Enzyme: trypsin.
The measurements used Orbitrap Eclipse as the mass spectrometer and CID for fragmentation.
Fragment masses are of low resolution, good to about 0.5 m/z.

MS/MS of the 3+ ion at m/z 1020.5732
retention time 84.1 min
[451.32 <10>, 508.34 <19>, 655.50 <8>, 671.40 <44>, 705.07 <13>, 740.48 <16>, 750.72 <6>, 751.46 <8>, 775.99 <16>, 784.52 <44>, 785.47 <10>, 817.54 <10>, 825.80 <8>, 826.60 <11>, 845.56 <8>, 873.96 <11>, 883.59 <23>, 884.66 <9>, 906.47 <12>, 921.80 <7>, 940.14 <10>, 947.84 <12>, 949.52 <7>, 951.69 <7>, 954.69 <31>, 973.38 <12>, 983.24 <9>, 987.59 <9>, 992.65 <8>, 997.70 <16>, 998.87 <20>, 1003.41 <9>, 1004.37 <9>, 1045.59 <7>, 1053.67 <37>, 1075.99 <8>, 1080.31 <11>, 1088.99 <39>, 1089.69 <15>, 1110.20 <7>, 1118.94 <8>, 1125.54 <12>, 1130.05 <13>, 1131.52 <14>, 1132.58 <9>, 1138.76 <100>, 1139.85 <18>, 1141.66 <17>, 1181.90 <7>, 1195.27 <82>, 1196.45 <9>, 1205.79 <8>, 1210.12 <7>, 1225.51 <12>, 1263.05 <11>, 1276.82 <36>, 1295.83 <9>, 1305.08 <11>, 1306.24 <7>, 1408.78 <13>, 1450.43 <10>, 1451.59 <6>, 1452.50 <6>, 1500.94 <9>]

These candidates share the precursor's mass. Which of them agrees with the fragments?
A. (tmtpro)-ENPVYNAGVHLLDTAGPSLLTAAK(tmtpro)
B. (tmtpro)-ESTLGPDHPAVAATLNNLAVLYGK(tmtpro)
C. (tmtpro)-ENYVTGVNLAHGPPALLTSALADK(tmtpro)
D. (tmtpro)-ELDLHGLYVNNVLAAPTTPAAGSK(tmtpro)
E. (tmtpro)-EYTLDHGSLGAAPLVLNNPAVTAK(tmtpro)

Option B, (tmtpro)-ESTLGPDHPAVAATLNNLAVLYGK(tmtpro).

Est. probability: 0.99
Identified fragments: y(1) (451.32), y(2) (508.34), b(10)++ (655.50), y(3) (671.40), b(11)++ or y(10)++ (705.07), b(12)++ (740.48), b(13)++ or y(20)+++ (775.99), y(4) (784.52), y(4) isotope (785.47), b(14)-H2O++ or y(13)-H2O++ (817.54), b(14)++ or y(13)++ (826.60), b(15)-H2O++ (873.96), y(5) (883.59), y(5) isotope (884.66), b(16)++ (940.14), y(6) (954.69), b(18)++ (1053.67), b(19)-H2O++ (1080.31), b(19)++ (1088.99), b(20)++ (1138.76), b(8) (1141.66), y(8) (1181.90), b(21)++ (1195.27), b(22)++ (1276.82), y(9) (1295.83), b(11) or y(10) (1408.78)